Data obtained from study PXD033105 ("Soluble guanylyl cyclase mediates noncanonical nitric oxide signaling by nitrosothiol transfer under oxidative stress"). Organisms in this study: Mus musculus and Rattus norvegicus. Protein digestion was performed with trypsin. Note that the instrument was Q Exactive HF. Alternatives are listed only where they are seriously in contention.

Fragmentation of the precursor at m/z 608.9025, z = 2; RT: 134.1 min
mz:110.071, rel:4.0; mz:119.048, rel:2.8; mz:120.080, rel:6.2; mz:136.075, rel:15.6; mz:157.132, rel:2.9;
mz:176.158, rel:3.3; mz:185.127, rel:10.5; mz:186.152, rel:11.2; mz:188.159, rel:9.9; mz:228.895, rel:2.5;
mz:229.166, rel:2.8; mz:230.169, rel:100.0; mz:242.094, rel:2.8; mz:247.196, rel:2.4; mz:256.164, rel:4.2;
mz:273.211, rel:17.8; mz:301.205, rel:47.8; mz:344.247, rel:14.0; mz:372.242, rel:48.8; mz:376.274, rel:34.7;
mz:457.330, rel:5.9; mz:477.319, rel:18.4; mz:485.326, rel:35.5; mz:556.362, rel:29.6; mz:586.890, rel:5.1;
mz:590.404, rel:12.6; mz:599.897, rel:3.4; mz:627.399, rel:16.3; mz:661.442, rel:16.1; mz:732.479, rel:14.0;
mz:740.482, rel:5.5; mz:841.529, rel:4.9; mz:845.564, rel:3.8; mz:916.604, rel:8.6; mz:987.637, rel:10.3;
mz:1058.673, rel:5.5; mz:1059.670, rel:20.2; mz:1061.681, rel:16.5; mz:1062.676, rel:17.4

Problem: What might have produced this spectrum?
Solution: [+229.1629]-AALAALTK[+229.1629]
Est. probability: 0.99
Also possible: -

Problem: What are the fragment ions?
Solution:
* 376.274 = y1
* 477.319 = y2
* 590.404 = y3
* 661.442 = y4
* 732.479 = y5
* 845.564 = y6
* 916.604 = y7
* 301.205 = b1
* 372.242 = b2
* 485.326 = b3
* 556.362 = b4
* 627.399 = b5
* 740.482 = b6
* 841.529 = b7
* 273.211 = a1
* 344.247 = a2
* 457.330 = a3
* 599.897 = p-H2O 2+
* 157.132 = int AL-CO
* 185.127 = int AL
* 256.164 = int ALA
* 230.169 = whole tag

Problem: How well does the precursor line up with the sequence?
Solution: m/z calculated: 608.9051. Resulting error: -4.3 ppm.